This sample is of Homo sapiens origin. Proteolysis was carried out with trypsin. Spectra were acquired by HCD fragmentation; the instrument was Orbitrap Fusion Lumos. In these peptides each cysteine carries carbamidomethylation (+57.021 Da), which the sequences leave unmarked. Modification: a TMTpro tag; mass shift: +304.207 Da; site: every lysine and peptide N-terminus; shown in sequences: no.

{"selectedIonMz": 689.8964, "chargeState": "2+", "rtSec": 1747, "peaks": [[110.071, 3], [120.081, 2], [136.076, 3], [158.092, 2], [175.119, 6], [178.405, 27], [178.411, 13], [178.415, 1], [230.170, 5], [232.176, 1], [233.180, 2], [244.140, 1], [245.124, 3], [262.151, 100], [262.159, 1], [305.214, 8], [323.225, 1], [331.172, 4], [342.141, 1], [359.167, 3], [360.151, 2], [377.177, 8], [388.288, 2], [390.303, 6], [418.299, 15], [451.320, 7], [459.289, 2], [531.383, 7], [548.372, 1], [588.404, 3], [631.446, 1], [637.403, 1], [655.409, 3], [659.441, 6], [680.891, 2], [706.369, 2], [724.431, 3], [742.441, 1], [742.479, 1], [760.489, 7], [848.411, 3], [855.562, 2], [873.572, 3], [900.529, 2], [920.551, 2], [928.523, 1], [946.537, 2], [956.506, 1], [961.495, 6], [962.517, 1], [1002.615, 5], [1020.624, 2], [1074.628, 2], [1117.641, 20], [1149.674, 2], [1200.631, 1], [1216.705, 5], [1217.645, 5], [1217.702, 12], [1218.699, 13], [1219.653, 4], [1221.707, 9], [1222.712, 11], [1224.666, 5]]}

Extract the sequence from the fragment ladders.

Precursor m/z = 689.8964, charge = 2+, neutral mass = 1377.778 Da.

y series, C-terminal end first, starting from the mass of water plus a proton (19.018):
y1 175.119: +156.101 = R
y2 262.151: +87.032 = S
y3 377.177: +115.026 = possibly D
y 848.411: +471.234 = an unread stretch
y 961.495: +113.084 = L/I
From the last y ion up to MH+: 417.29 = L/I with the terminal +304.21

Start at 1.007 (a proton) and follow the b series from the N-terminus:
b1 418.299: +417.292 = L/I with the terminal +304.21
b2 531.383: +113.084 = L/I
b3 588.404: +57.021 = G
b4 659.441: +71.037 = A
b5 760.489: +101.048 = T
b6 873.572: +113.083 = L/I
b7 1002.615: +129.043 = E
b8 1117.641: +115.026 = possibly D
Last b ion to whole peptide (MH+, less water): 243.13 = tentatively R + S, order unknown

The steps fix LLGATLE[gap 115.026]SR, where a mass stands for residues that they leave open. Any L could be I.

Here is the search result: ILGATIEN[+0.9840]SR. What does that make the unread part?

115.026: N[+0.9840], 115.027 by calculation
The peptide's calculated mass is 1377.779 Da.

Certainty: 99%
Ions assigned: 175.12: y1; 262.15: y2; 377.18: y3; 848.41: y8; 961.50: y9; 418.30: b1; 531.38: b2; 588.40: b3; 659.44: b4; 760.49: b5; 873.57: b6; 1002.62: b7; 1117.64: b8; 158.09: y1-NH3; 244.14: y2-H2O; 245.12: y2-NH3; 359.17: y3-H2O; 360.15: y3-NH3; 742.48: b5-H2O; 855.56: b6-H2O; 390.30: a1; 631.45: a4; 680.89: precursor-H2O 2+; 305.21: tag ion